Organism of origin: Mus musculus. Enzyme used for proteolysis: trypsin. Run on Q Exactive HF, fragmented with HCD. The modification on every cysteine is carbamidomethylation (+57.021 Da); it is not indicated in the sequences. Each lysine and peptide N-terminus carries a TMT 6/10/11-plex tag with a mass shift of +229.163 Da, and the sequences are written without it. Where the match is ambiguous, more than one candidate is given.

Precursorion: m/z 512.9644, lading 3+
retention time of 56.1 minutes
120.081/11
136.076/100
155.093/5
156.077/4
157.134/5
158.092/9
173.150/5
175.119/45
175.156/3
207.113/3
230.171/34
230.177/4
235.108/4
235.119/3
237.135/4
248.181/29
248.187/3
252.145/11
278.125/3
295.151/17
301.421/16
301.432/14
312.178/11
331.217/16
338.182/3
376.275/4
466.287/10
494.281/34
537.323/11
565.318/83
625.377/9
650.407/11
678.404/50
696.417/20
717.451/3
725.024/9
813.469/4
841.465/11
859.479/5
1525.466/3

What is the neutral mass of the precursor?
1535.871 Da, i.e. (m/z − 1.00728) × 3.

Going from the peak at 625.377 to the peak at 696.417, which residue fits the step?
The residue matching the gap of 71.040 is alanine (A), residue mass 71.037.

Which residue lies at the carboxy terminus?
The residue is arginine (R).

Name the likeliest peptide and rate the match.
TYALYAITVHR 99%

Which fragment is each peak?
imm. Y at 136.08; y1-NH3 at 158.09; y1 at 175.12; int(YA-CO) at 207.11; cleaved tag at 230.17; int(YA) at 235.11; int(VH) at 237.14; y2-NH3 at 295.15; y2 at 312.18; b1 at 331.22; int(TVH) at 338.18; a2 at 466.29; b2 at 494.28; a3 at 537.32; b3 at 565.32; y5 at 625.38; a4 at 650.41; b4 at 678.40; y6 at 696.42; a5 at 813.47; b5 at 841.47; y7 at 859.48

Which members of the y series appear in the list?
y1, y2, y5, y6 and y7.

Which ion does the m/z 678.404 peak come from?
You are looking at b4 at m/z 678.404, which corresponds to the first 4 residues (TYAL), charge 1+.

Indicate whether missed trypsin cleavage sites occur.
No missed cleavages.